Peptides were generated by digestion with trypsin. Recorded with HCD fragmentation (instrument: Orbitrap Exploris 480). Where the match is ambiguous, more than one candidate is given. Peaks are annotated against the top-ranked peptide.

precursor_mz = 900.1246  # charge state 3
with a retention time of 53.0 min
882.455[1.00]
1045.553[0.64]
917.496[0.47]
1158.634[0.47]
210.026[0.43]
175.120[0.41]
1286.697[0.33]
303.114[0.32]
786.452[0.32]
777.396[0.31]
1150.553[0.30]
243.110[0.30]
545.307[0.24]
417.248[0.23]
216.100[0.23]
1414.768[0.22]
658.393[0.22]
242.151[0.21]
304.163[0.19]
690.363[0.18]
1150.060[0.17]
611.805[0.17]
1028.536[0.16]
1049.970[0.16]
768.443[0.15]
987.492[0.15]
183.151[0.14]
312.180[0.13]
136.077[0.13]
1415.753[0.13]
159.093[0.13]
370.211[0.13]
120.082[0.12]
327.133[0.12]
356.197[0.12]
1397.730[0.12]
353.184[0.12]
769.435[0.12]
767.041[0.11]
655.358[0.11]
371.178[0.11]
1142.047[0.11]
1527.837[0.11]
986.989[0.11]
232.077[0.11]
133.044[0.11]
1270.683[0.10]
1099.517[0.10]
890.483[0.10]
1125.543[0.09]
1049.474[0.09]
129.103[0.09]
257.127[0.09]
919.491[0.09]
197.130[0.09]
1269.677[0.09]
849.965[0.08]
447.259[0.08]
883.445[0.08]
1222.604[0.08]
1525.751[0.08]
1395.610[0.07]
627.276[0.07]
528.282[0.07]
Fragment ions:
m/z 175.120: y1
m/z 216.100: internal SQ
m/z 242.151: internal QL
m/z 243.110: b3
m/z 257.127: internal QQ
m/z 304.163: y2
m/z 356.197: b4
m/z 370.211: internal QLQ
m/z 417.248: y3
m/z 528.282: y4-NH3
m/z 545.307: y4
m/z 627.276: b7-NH3
m/z 658.393: y5
m/z 768.443: y6-H2O
m/z 786.452: y6
m/z 917.496: y7
m/z 1028.536: y8-NH3
m/z 1045.553: y8
m/z 1158.634: y9
m/z 1269.677: y10-NH3
m/z 1270.683: y10-NH3 iso1
m/z 1286.697: y10
m/z 1397.730: y11-NH3
m/z 1414.768: y11
m/z 1527.837: y12
Ranked matches:
* GGQLNSSGPSASQLQQLQMQLQLER	confident
PTMs: none | Monoisotopic mass: 2697.3504 Da | Matched intensity: 48% | Peptide ends: one end was not made by the enzyme | Order taken from the database: G1-Q3, N5-Q13